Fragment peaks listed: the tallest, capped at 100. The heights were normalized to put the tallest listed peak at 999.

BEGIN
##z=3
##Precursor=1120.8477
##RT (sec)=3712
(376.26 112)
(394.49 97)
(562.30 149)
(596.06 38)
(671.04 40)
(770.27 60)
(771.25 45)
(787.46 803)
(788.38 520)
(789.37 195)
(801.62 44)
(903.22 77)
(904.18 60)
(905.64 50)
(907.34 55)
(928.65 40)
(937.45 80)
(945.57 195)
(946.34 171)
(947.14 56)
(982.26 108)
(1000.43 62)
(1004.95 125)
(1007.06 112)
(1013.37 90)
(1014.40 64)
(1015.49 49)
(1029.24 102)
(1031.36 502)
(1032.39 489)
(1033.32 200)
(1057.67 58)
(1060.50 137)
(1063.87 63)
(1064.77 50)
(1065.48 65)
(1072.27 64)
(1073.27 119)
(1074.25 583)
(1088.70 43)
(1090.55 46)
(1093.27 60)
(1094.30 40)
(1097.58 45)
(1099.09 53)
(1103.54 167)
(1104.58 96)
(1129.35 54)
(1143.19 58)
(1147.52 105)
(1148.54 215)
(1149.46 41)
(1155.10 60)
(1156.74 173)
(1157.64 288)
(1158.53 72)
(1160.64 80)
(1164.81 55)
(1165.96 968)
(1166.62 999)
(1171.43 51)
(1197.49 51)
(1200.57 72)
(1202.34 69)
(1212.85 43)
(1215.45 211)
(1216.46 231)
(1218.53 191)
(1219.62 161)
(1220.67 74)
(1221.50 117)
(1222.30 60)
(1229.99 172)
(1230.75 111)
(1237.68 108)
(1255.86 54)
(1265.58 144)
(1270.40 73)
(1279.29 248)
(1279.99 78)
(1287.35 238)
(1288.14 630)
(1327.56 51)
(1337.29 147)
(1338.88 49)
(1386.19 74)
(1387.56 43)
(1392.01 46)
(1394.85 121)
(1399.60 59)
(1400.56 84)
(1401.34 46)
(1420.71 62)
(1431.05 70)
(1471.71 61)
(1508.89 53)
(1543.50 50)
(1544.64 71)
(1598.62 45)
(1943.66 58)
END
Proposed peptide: EESPMDVDQPSPSAQDTQSIASDGTPQGEK[TMT6plex] (prob. 0.90)
Molecular formula: C134[13C]4H219N36[15N]O58S
Calculated monoisotopic mass: 3359.5150 Da
Mass error: +1.9 ppm
Bond coverage: 12 of 29
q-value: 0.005
Taxon: Homo sapiens
Precursor neutral mass: 3359.521 Da
Residues the ladder does not order: E1-D8, P10-S11, P12-S13, A14-Q15, D16-I20, G24-T25, P26-Q27, G28-E29
Identified fragments:
y1	376.26
y5^2 or b7^2	394.49
y3	562.30
b7-H2O	770.27
y5	787.46
b8	903.22
y7	945.57
b9-H2O	1013.37
b9	1031.36
y8	1060.50
y19^2	1073.27
y9	1147.52
y21-H2O^2	1156.74
y21^2	1165.96
b11-H2O	1197.49
y10-H2O	1200.57
b11	1215.45
y10	1218.53
y10 iso1	1219.62
y22^2	1229.99
y23^2 or b25^2	1287.35
b13	1399.60
b27^2	1400.56
b15	1598.62

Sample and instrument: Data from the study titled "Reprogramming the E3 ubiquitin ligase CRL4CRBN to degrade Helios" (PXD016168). Organism: Homo sapiens. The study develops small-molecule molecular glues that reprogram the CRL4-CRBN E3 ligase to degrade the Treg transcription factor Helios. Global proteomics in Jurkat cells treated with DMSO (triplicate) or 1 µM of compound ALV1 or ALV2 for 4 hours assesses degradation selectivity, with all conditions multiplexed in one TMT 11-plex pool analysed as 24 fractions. The protease used was trypsin. Fragmentation: CID; instrument: Orbitrap Fusion Lumos. Low-resolution MS/MS; allow 0.5 m/z on fragment masses.